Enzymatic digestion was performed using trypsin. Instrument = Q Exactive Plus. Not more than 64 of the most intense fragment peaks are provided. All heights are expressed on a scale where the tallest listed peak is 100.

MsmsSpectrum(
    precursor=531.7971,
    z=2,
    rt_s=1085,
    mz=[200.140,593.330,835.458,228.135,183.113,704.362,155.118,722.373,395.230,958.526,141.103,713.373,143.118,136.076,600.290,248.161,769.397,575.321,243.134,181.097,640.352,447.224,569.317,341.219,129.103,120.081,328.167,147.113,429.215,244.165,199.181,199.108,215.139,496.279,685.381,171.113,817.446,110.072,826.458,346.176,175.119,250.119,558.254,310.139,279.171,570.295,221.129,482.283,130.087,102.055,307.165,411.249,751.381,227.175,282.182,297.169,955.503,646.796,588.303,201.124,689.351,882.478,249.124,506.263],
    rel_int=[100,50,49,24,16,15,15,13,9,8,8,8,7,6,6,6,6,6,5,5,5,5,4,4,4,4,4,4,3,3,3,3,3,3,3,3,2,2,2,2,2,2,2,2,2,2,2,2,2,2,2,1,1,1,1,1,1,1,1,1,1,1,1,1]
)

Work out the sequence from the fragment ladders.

The neutral mass calculated from the precursor m/z 531.7971 and charge 2+ is 1061.580 Da.

Reading the y ions from the C-terminus, with water plus a proton (19.018) as the start:
y1 147.113: +128.095 = K
y2 248.161: +101.048 = T
y3 395.230: +147.069 = F
y4 496.279: +101.049 = T
y5 593.330: +97.051 = P
y6 722.373: +129.043 = E
y7 835.458: +113.085 = L/I
From the final y ion to the whole peptide (MH+): 227.13 = a gap (could be A + R, or L/I + N, or Q + V, in either order)

b series (read from the N-terminus; start 1.007, a proton):
b2 228.135: +227.128 = a gap (could be A + R, or L/I + N, or Q + V, in either order)
b3 341.219: +113.084 = L/I

Putting the steps together: <227.128>LEPTFTK. This is not a full sequence. I and L are not distinguished.

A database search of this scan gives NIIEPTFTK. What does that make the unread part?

NI weighs 227.127, for the gap of 227.128.
The whole peptide comes to 1061.576 Da, against 1061.580 measured.

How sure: very strong, 99%
Marked peaks: 147.113 y_1 | 248.161 y_2 | 395.230 y_3 | 496.279 y_4 | 593.330 y_5 | 297.169 y_5²⁺ | 722.373 y_6 | 835.458 y_7 | 228.135 b_2 | 341.219 b_3 | 129.103 y_1-H2O | 130.087 y_1-NH3 | 575.321 y_5-H2O | 704.362 y_6-H2O | 817.446 y_7-H2O | 200.140 a_2 | 171.113 int. PT-CO | 181.097 int. PT-H2O | 199.108 int. PT | 199.181 int. II-CO | 215.139 int. IE-CO | 221.129 int. TF-CO | 227.175 int. II | 243.134 int. IE | 249.124 int. TF | 328.167 int. PTF-H2O | 346.176 int. PTF | 447.224 int. PTFT | 102.055 immonium E | 120.081 immonium F
Probably co-isolated: RWEQLLEASAVHR/3 at m/z 532.29, with 175.119 y_1 | 411.249 y_3 | 482.283 y_4 | 569.317 y_5 | 600.290 b_4 | 640.352 y_6 | 713.373 b_5 | 769.397 y_7 | 826.458 b_6 | 882.478 y_8 | 955.503 b_7